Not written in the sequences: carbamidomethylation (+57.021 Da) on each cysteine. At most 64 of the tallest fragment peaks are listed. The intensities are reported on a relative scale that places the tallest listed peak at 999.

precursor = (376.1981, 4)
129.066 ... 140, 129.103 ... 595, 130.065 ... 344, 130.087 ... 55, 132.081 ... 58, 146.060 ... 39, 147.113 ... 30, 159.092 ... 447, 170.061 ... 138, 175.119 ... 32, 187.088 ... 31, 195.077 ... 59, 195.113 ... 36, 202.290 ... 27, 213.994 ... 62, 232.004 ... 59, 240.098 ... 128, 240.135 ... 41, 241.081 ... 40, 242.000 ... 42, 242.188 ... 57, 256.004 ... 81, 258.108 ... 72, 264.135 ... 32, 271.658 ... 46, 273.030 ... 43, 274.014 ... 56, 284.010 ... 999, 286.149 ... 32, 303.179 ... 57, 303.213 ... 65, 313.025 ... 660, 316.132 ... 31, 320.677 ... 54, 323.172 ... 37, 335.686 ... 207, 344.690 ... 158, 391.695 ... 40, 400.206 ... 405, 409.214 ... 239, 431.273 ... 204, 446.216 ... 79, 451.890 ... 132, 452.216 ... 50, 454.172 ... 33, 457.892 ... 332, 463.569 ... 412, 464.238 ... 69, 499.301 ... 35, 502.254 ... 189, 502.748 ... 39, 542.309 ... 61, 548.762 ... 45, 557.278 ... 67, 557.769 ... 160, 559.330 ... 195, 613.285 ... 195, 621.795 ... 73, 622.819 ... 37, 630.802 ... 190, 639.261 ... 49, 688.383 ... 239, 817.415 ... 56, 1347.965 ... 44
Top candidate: LKEQWEEQQRK
Match confidence: 0.99
Other contenders: none
Theoretical neutral mass: 1500.7685 Da; Error: -3.5 ppm; Intensity explained: 50%; Bond coverage: 9 of 10; Protein's organism: Homo sapiens; Neutral mass: 1500.763 Da
Marked peaks: 129.10 y1-H2O+; 159.09 immonium W; 463.57 y10+++; 400.21 y6-H2O++; 409.21 y6++; 688.38 y5+; 335.69 y5-H2O++; 431.27 y3+; 559.33 y4+; 630.80 y9++; 502.25 y7++; 557.77 y8-NH3++; 344.69 y5++; 240.10 internal EQ-H2O; 621.80 y9-H2O++; 258.11 internal EQ; 557.28 y8-H2O++; 303.21 y2+; 542.31 y4-NH3+; 242.19 b2+; 817.42 y6+; 130.09 y1-NH3+; 271.66 y4-NH3++; 316.13 internal WE; 147.11 y1+

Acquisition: The analysed material came from Homo sapiens. Protein digestion was performed with trypsin. For these spectra the fragmentation method was HCD.